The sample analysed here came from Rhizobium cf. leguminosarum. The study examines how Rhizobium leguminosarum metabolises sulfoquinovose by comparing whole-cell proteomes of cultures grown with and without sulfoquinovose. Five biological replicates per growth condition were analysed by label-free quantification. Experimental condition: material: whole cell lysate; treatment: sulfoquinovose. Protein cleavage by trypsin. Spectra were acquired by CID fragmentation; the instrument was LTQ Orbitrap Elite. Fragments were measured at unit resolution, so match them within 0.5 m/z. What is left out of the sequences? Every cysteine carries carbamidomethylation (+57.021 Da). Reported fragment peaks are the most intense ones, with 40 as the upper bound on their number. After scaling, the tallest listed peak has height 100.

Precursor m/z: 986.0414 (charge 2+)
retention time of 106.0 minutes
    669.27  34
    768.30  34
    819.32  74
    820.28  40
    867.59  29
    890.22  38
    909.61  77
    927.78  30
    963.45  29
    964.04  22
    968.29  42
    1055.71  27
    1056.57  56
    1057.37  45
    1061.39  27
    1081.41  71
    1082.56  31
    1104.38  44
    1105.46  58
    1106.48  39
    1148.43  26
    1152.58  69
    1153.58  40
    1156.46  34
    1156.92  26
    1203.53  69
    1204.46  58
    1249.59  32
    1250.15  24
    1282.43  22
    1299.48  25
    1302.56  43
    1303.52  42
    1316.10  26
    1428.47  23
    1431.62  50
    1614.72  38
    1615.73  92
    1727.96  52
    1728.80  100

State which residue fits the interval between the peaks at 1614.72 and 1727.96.
It works out to 113.24, which fits leucine or isoleucine (L/I) (residue mass 113.08).

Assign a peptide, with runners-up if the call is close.
VTQVIGAVVDVAFEGELPK
Reliability: 0.99

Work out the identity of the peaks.
- b7, 669.27
- b8, 768.30
- y7, 819.32
- y7 isotope, 820.28
- b9, 867.59
- y8, 890.22
- b11, 1081.41
- b11 isotope, 1082.56
- y10, 1104.38
- b12, 1152.58
- b12 isotope, 1153.58
- y11, 1203.53
- y11 isotope, 1204.46
- b13, 1299.48
- y12, 1302.56
- y12 isotope, 1303.52
- b14, 1428.47
- b16, 1614.72
- b17, 1727.96

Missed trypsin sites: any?
None present.

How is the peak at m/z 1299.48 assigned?
Peak m/z 1299.48 -> b13: the first 13 residues (VTQVIGAVVDVAF), charge 1+.

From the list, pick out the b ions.
b7, b8, b9, b11, b12, b13, b14, b16 and b17.